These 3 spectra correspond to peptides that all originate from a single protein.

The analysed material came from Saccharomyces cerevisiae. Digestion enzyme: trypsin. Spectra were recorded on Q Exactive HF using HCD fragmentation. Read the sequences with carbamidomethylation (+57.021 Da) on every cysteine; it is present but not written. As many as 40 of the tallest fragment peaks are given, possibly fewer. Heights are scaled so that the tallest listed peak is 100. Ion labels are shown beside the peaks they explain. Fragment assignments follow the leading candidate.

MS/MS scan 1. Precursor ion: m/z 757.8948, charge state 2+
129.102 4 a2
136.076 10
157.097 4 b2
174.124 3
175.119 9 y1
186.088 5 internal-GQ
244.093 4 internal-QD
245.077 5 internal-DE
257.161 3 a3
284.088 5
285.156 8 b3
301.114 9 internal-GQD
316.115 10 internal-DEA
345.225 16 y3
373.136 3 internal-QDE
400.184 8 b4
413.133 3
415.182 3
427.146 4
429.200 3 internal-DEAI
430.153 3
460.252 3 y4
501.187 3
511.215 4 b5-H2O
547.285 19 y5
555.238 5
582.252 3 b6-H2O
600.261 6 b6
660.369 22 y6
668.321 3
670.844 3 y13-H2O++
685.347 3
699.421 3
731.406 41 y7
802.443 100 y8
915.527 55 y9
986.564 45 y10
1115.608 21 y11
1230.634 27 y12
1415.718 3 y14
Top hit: VGQDEAIAAISDAVR (confidence 99%)

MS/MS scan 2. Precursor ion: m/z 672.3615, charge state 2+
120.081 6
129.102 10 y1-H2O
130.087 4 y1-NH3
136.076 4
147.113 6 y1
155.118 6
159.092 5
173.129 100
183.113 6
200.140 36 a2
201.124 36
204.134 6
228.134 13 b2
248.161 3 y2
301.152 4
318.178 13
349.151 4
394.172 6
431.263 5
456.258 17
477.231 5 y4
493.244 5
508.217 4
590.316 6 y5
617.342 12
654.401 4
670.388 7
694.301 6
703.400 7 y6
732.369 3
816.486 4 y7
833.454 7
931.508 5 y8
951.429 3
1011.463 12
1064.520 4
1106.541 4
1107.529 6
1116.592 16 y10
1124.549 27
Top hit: NIGQDILLNDTK (confidence 99%)

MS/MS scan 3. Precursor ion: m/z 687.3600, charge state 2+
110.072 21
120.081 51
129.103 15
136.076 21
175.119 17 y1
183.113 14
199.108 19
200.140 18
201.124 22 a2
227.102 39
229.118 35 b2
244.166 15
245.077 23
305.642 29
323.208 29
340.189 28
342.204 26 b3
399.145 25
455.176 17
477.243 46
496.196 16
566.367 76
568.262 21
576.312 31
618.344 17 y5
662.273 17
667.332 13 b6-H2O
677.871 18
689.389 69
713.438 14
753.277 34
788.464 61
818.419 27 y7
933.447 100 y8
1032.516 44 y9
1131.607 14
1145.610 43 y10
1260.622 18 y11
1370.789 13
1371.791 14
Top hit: IDLVDEACAVLR (confidence 99%)

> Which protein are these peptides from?
Heat shock protein 78, mitochondrial (HSP78, P33416).

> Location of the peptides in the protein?
IDLVDEACAVLR (326-337), VGQDEAIAAISDAVR (507-521), NIGQDILLNDTK (655-666).

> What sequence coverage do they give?
They account for 39 of the protein's 811 residues (5%).